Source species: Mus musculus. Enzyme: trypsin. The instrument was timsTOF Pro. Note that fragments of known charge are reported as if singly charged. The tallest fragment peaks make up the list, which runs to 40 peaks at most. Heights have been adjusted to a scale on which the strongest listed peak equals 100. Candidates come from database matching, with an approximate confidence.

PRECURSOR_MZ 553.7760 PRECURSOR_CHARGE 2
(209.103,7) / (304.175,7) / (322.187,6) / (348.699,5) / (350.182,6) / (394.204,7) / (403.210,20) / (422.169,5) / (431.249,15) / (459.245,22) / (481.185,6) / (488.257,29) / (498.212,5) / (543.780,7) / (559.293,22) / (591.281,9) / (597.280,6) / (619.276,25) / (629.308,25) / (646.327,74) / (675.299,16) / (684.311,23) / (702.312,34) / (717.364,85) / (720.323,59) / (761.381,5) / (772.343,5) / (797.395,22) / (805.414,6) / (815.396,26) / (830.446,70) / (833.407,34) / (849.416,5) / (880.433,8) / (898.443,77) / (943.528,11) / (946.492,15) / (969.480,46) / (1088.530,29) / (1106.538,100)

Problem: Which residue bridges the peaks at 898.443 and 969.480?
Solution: Between the peaks lies a gap of 71.037, matching alanine (A), for which the residue mass is 71.037.

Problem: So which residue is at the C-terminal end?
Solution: R (arginine).

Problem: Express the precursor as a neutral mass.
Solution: 1105.537 Da, where the mass equals 2 times (m/z − 1.00728).

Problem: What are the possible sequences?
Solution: HATLSVC[+57.0215]YR
Estimated confidence: 99%

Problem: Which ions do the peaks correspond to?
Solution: 209.103: b(2)+, 481.185: y(3)-NH3+, 498.212: y(3)+, 597.280: y(4)+, 684.311: y(5)+, 797.395: y(6)+, 880.433: y(7)-H2O+, 898.443: y(7)+, 969.480: y(8)+, 1106.538: p+

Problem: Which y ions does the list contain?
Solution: y3, y4, y5, y6, y7 and y8.

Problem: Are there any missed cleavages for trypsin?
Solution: Zero missed sites.